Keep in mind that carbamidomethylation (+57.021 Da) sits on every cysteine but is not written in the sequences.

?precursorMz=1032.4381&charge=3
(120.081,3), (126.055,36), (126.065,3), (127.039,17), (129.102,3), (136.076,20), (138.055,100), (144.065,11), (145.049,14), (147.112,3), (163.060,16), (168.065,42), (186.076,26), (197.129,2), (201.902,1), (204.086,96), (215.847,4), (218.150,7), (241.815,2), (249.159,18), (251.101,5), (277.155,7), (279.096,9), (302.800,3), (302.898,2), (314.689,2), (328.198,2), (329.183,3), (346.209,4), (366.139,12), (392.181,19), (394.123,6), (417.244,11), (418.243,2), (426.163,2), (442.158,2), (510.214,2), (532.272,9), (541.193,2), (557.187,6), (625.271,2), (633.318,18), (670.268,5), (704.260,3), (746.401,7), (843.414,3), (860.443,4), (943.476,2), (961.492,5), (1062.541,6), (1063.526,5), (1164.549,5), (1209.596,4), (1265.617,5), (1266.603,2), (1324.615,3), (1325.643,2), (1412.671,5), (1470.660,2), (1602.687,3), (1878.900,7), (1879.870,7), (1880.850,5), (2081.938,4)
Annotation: -
Interpretation: no peptide assigned

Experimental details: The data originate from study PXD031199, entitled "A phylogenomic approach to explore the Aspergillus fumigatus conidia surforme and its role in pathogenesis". Trypsin shaving of the conidial surface of four Aspergillus species (A. fumigatus, A. fischeri, A. oerlinghausenensis, A. lentulus) in resting and swollen (4 h germinated) conidia. The aim is to find surface proteins unique to A. fumigatus. Three biological replicates per species. Trypsin shaving of 1e9 conidia for 5 min at 37 C, filtered, acidified, dried; nanoLC (C18, 90 min gradient) on Q Exactive HF, Top15 DDA, positive mode. Conditions of this sample: material: conidial surface peptides (trypsin shaving); medium: potato dextrose agar. The peptides result from digestion with trypsin. Instrument: Q Exactive HF.